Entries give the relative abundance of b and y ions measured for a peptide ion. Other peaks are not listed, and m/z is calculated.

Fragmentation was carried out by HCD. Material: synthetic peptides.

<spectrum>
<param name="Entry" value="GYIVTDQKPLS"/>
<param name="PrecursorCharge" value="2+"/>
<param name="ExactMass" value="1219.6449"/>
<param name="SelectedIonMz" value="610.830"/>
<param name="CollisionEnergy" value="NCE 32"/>
<masses>106.0499 219.1339 221.0921 316.1867 334.1761 394.7111 433.2445 444.2816 534.2922 582.3190 687.3672 777.3777 788.4149 887.4833 1000.5673 1002.5255</masses>
<heights>52 28 890 338 1000 23 91 293 43 60 227 21 775 506 64 15</heights>
<ion>"y1+" "y2+" "b2+" "y3+" "b3+" "y7++" "b4+" "y4+" "b5+" "y10++" "y6+" "b7+" "y7+" "y8+" "y9+" "b9+"</ion>
</spectrum>

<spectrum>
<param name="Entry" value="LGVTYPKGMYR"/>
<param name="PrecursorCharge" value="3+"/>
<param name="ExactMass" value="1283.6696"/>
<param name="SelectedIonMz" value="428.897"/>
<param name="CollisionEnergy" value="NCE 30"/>
<masses>171.1128 175.1190 235.1150 270.1812 327.6732 338.1823 376.1996 457.7313 469.2228 508.2551 526.2442 534.2922 557.7893 586.3000 654.3392 751.3920 914.4553 1015.5030</masses>
<heights>98 86 7 7 41 9 521 201 9 206 229 46 135 752 126 1000 141 131</heights>
<ion>"b2+" "y1+" "y3++" "b3+" "y5++" "y2+" "y6++" "y7++" "y3+" "y8++" "y4+" "b5+" "y9++" "y10++" "y5+" "y6+" "y7+" "y8+"</ion>
</spectrum>

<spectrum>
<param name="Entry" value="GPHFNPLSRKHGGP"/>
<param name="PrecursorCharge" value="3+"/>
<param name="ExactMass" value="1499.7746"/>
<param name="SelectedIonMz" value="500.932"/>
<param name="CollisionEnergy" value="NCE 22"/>
<masses>116.0706 155.0815 173.0921 230.1135 292.1404 325.6559 367.1725 474.7723 495.2674 531.7938 553.2518 567.8120 605.3280 636.3414 664.8522 673.8574 693.3629 738.4006</masses>
<heights>141 86 44 62 234 21 113 88 1000 215 39 187 782 64 41 620 152 56</heights>
<ion>"y1+" "b2+" "y2+" "y3+" "b3+" "b6++" "y4+" "y9++" "y5+" "y10++" "b5+" "b10++" "y11++" "b11++" "b12++" "y12++" "b13++" "y7+"</ion>
</spectrum>

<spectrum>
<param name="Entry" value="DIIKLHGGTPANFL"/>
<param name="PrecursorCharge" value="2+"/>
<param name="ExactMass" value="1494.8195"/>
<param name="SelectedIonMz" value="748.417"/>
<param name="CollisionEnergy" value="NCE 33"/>
<masses>132.1019 229.1183 279.1703 342.2024 393.2133 417.7452 464.2504 468.2691 470.2973 516.7955 552.3140 561.3031 577.8195 583.3813 609.3355 662.3508 682.8697 720.4403 777.4617 834.4832 913.4526 935.5309 1026.5367 1032.5836 1103.6207 1154.6317 1217.6637 1267.7157</masses>
<heights>106 1000 836 304 97 38 44 211 78 84 336 572 61 316 830 35 286 335 93 118 101 696 45 19 219 104 332 37</heights>
<ion>"y1+" "b2+" "y2+" "b3+" "y3+" "b8++" "y4+" "b9++" "b4+" "b10++" "b11++" "y5+" "y11++" "b5+" "b12++" "y6+" "b13++" "b6+" "b7+" "b8+" "y9+" "b9+" "y10+" "b10+" "b11+" "y11+" "b12+" "y12+"</ion>
</spectrum>

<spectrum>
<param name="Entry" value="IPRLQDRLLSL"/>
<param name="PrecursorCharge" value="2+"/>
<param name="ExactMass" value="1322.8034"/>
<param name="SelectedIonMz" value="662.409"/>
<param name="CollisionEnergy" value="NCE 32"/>
<masses>132.1019 219.1339 367.2452 440.2616 496.8036 553.3456 557.3406 596.8617 601.4032 605.8669 723.4148 844.4887 957.5728</masses>
<heights>25 74 48 77 25 78 86 89 206 1000 223 31 86</heights>
<ion>"y1+" "y2+" "b3+" "b7++" "b8++" "b9++" "y9++" "b10++" "y5+" "y10++" "b6+" "y7+" "y8+"</ion>
</spectrum>